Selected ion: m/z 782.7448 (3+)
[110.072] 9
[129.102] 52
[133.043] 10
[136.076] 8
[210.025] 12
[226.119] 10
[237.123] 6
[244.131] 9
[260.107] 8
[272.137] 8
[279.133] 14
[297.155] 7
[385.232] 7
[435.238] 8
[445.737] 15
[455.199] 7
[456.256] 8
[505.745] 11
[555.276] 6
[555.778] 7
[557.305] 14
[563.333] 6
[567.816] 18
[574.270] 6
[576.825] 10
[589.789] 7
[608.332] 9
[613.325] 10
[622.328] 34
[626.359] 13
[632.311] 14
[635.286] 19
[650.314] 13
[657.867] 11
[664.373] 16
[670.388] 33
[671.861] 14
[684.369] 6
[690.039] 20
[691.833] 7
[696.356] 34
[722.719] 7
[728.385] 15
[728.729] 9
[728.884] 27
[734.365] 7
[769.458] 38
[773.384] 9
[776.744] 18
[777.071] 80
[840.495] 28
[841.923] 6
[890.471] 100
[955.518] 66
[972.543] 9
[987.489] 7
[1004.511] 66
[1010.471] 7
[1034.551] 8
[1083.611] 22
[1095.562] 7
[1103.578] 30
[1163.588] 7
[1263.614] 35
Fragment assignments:
- 279.133: y(2)
- 435.238: y(3)
- 563.333: y(4)
- 664.373: y(5)
- 890.471: y(7)
- 445.737: y(7)^2
- 1004.511: y(8)
- 1103.578: y(9)
- 1263.614: y(10)
- 632.311: y(10)^2
- 696.356: y(11)^2
- 1095.562: y(19)^2
- 272.137: b(2)
- 456.256: b(4)
- 557.305: b(5)
- 670.388: b(6)
- 769.458: b(7)
- 385.232: b(7)^2
- 840.495: b(8)
- 955.518: b(9)
- 1083.611: b(10)
- 622.328: b(11)^2
- 671.861: b(12)^2
- 728.884: b(13)^2
- 841.923: b(15)^2
- 1034.551: b(18)^2
- 987.489: y(8)-17
- 613.325: b(11)-18^2
- 776.744: parent-18^3
- 777.071: parent-17^3
- 244.131: DK internal
- 260.107: C[Carbamidomethyl]V internal
- 133.043: imm C(cam)
- 136.076: imm Y
Top candidate: RDIATIVADKC[Carbamidomethyl]VNPETKRPY (confidence 99%)
Modified residues: carbamidomethylation on C11 | Monoisotopic mass: 2345.2162 Da | Precursor error: -1.5 ppm | Protein: Ribosome maturation protein SBDS (SBDS, Q9Y3A5) | Location: 109-128 | Residues the ladder does not order: I3-A4, P14-E15, P19-Y20

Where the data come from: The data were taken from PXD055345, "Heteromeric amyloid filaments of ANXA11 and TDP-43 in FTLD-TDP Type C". The sample was sourced from Homo sapiens. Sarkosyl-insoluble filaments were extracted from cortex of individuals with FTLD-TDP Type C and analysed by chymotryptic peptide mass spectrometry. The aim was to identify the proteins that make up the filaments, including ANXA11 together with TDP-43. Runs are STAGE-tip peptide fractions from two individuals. The proteins underwent chymotrypsin digestion. MS/MS on Q Exactive Plus, fragmentation by HCD.